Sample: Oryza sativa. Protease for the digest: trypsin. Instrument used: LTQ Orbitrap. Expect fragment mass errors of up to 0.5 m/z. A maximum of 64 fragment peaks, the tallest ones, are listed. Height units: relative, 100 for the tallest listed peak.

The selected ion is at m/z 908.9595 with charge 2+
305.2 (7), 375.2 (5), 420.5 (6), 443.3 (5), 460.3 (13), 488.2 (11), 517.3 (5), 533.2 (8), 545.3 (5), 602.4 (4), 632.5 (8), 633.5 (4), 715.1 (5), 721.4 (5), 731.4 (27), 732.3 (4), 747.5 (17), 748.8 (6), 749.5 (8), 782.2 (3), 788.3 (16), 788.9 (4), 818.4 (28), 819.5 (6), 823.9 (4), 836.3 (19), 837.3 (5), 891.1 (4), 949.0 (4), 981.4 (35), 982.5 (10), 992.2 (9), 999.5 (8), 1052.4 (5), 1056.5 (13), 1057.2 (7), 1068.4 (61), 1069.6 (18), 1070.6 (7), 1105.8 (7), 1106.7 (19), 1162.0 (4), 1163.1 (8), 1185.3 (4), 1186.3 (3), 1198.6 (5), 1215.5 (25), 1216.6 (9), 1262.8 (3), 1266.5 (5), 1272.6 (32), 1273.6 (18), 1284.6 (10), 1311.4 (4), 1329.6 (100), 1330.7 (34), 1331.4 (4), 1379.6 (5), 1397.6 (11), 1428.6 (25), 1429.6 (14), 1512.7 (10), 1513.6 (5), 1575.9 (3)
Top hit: GIAFVGGFSYADVLDSAK - 99%
Formula: C84H125N19O26
Calculated monoisotopic mass: 1815.9043 Da
Bond coverage: 13 of 17
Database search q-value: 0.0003
Neutral mass: 1815.904 Da
Order taken from the database: G1-I2, D12-V13, S16-K18
Ions assigned:
305.2 7 y3
375.2 5 none
420.5 6 none
443.3 5 none
460.3 13 a5
488.2 11 b5
517.3 5 a6
533.2 8 y5
545.3 5 b6
602.4 4 b7
632.5 8 none
633.5 4 none
715.1 5 none
721.4 5 a8
731.4 27 b8-18
732.3 4 none
747.5 17 y7
748.8 6 none
749.5 8 b8
782.2 3 none
788.3 16 y15(2+)
788.9 4 none
818.4 28 y8
819.5 6 y8 iso1
823.9 4 y16(2+)
836.3 19 b9
837.3 5 b9 iso1
891.1 4 none
949.0 4 none
981.4 35 y9
982.5 10 y9 iso1
992.2 9 none
999.5 8 b10
1052.4 5 b11-18
1056.5 13 none
1057.2 7 none
1068.4 61 y10
1069.6 18 y10 iso1
1070.6 7 none
1105.8 7 none
1106.7 19 none
1162.0 4 none
1163.1 8 none
1185.3 4 none
1186.3 3 none
1198.6 5 none
1215.5 25 y11
1216.6 9 y11 iso1
1262.8 3 none
1266.5 5 b13-18
1272.6 32 y12
1273.6 18 y12 iso1
1284.6 10 b13
1311.4 4 none
1329.6 100 y13
1330.7 34 y13 iso1
1331.4 4 none
1379.6 5 b14-18
1397.6 11 b14
1428.6 25 y14
1429.6 14 y14 iso1
1512.7 10 b15
1513.6 5 b15 iso1
1575.9 3 none